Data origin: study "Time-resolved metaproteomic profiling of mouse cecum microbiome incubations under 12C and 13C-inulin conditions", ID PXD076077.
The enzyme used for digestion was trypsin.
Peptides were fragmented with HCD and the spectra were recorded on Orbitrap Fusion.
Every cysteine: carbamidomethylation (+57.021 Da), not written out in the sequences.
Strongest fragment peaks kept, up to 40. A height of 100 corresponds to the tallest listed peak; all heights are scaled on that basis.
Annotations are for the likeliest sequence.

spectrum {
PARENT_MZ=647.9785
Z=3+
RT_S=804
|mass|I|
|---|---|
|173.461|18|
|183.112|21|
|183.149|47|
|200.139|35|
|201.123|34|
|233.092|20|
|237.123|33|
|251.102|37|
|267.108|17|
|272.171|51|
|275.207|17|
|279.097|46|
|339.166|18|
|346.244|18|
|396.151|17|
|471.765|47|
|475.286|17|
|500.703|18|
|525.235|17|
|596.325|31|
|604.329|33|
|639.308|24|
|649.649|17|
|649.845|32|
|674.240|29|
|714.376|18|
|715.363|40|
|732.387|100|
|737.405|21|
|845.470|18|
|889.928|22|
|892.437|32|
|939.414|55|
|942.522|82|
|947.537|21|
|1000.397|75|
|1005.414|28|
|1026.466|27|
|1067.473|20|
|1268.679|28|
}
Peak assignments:
732.387: y6
942.522: y8
1000.397: b8
471.765: y8^2
279.097: b2
715.363: y6-NH3
251.102: a2
200.139: internal AK
604.329: y5
674.240: b5
1268.679: y11
889.928: y15^2
714.376: y6-H2O
845.470: y7
346.244: y3
500.703: b8^2
275.207: y2
396.151: internal EEH
267.108: internal EH
475.286: y4
Assignment: YDEEHPTQPIQEEAKK
P(correct): 99%
Runners-up: -
Mods: none | Calculated mass: 1940.9116 Da | Precursor error: +1.1 ppm | Matched intensity: 56% | Backbone bonds with an ion: 10 of 15 | Precursor neutral mass: 1940.914 Da